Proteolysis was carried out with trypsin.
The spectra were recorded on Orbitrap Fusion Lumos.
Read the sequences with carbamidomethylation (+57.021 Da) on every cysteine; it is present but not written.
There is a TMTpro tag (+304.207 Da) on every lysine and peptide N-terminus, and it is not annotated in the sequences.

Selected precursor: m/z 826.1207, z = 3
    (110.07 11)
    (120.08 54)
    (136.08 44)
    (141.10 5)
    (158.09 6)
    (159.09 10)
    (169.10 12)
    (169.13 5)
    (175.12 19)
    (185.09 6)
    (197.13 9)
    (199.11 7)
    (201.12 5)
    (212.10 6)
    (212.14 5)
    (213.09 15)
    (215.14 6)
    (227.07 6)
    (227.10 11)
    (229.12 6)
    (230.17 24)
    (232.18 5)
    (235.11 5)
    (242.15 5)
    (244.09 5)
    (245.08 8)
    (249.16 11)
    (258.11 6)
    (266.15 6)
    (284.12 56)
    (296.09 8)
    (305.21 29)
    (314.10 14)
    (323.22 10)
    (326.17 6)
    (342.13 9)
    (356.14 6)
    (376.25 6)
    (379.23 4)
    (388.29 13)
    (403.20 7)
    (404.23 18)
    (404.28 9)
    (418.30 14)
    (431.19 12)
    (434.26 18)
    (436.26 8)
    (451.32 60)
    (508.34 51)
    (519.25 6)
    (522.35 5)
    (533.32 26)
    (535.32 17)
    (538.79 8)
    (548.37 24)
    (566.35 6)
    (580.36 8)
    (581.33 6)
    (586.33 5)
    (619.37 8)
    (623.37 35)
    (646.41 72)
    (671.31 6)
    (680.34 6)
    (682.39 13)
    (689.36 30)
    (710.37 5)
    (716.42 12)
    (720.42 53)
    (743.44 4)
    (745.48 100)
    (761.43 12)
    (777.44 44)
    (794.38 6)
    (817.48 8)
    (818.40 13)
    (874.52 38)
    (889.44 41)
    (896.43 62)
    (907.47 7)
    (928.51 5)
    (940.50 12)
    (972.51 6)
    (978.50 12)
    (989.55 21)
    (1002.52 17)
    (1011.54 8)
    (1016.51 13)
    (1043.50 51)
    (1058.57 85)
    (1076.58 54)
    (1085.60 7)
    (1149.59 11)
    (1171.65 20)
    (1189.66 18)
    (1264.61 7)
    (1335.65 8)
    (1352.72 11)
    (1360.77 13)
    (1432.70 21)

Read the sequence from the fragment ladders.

The precursor ion (m/z 826.1207, charge 3+) has a neutral mass of 2475.340 Da.

y series, read from the C-terminus, beginning at water plus a proton (19.018):
y1 451.32: +432.30 = K(+304.21)
y2 508.34: +57.02 = G
y3 623.37: +115.03 = possibly D
y4 720.42: +97.05 = P
y5 777.44: +57.02 = G
y6 940.50: +163.06 = Y
y7 1011.54: +71.04 = A
Remainder from the last y ion to MH+: 1464.81 = a stretch that the mass alone does not identify

b ladder, read from the N-terminal end, beginning with a proton (1.007):
b1 418.30: +417.29 = L/I with the terminal +304.21
b2 533.32: +115.02 = D
b3 646.41: +113.09 = L/I
b4 745.48: +99.07 = V
b5 874.52: +129.04 = E
b6 989.55: +115.03 = D
b7 1076.58: +87.03 = S
b8 1189.66: +113.08 = L/I
b9 1352.72: +163.06 = Y

The complement of y 1011.54 lies 113.09 from b 1352.72: L/I

That gives LDLVEDSLYLAYGP<115.03>GK; these steps do not settle the rest. I and L are not distinguished.

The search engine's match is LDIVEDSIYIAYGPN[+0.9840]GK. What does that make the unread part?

- N[+0.9840]: calculated 115.027, observed 115.03
The whole peptide comes to 2475.339 Da, against 2475.340 measured.

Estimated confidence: 99%
Fragment assignments:
136.08 Imm-Y
185.09 internal PN[+0.9840]-CO
201.12 internal SI
213.09 internal PN[+0.9840]
227.07 internal ED-H2O
229.12 internal DI
235.11 internal AY
245.08 internal ED
305.21 whole tag
418.30 b1
451.32 y1
508.34 y2
533.32 b2
623.37 y3
646.41 b3
720.42 y4
745.48 b4
777.44 y5
874.52 b5
907.47 y14-NH3^2
940.50 y6
972.51 y15^2
989.55 b6
1011.54 y7
1058.57 b7-H2O
1076.58 b7
1171.65 b8-H2O
1189.66 b8
1352.72 b9